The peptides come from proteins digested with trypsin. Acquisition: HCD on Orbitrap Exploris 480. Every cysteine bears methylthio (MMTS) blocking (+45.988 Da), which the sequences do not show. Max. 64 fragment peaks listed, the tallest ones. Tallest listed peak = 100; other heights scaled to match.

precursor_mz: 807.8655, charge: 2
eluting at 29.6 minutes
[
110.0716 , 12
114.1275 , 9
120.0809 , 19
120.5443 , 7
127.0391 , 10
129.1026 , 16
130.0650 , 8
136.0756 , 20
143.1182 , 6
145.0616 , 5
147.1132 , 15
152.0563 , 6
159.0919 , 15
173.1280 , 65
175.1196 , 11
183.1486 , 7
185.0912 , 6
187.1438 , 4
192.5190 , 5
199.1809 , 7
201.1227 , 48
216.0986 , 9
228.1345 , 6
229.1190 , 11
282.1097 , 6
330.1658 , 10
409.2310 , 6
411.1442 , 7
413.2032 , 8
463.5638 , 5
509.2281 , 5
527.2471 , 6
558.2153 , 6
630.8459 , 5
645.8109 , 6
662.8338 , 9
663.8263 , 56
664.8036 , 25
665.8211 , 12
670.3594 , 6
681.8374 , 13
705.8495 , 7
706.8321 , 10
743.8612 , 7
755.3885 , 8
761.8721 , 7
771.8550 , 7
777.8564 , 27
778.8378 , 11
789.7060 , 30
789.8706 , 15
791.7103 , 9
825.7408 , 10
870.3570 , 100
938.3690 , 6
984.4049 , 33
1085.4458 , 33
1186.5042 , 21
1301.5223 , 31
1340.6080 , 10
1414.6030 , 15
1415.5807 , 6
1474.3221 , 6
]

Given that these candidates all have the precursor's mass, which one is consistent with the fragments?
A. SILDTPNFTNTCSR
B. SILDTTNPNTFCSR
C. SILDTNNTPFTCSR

B - SILDTTNPNTFCSR. Ion types: b and y; matched: 7 for A, 10 for B and 7 for C.

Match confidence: very high, 99%
Marked peaks: y_7 at 870.3570, a_2 at 173.1280, b_2 at 201.1227, y_8 at 984.4049, y_9 at 1085.4458, y_11 at 1301.5223, y_10 at 1186.5042, Imm-F at 120.0809, y_12 at 1414.6030, LD internal at 229.1190, y_1 at 175.1196, LDT internal at 330.1658, TN internal at 216.0986, y_3 at 411.1442, y_4 at 558.2153